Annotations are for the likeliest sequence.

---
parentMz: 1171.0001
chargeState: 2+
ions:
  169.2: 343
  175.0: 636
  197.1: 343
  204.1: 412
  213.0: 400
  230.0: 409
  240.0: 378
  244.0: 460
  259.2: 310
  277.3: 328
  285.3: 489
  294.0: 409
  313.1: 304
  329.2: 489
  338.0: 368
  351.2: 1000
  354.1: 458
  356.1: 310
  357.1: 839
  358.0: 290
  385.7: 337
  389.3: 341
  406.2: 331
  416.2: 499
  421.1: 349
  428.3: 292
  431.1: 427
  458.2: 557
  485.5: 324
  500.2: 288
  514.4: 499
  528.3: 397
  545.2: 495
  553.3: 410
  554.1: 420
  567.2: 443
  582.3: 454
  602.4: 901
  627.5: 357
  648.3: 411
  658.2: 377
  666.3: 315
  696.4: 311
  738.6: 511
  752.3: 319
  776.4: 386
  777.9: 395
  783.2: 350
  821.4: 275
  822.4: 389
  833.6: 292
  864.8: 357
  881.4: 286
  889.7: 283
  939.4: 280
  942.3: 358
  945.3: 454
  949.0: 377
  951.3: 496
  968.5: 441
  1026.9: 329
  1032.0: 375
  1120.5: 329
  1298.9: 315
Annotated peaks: y(6) (602.4); y(1) (175.0); b(3) (329.2); y(9) (945.3); b(2) (169.2); y(3)-H2O (313.1); y(4) (428.3)
Proposed peptides:
  APC(cam)TC(cam)GGGDNDQYVLMSSPVGR - very likely
Formula: C94H149N29O35S3; Theoretical neutral mass: 2339.9933 Da; Cleavages seen: 6 of 21; Measured neutral mass: 2339.986 Da; Stretches of unproven order: A1-P2, T4-Y13, V14-M16, P19-G21

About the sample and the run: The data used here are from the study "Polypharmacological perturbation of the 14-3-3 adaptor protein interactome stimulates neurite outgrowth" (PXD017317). The sample under study is from Rattus norvegicus. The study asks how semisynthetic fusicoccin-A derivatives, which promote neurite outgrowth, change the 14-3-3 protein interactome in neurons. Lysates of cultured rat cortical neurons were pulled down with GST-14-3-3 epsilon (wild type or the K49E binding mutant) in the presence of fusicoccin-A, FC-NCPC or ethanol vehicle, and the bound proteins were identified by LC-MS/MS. Experimental condition: material: cortical neuron lysate; time: 7 days in vitro; extract: GST-14-3-3 epsilon pull-down. Protease: trypsin. The instrument used was Orbitrap Fusion. The fragment scans are low resolution (about ±0.5 m/z).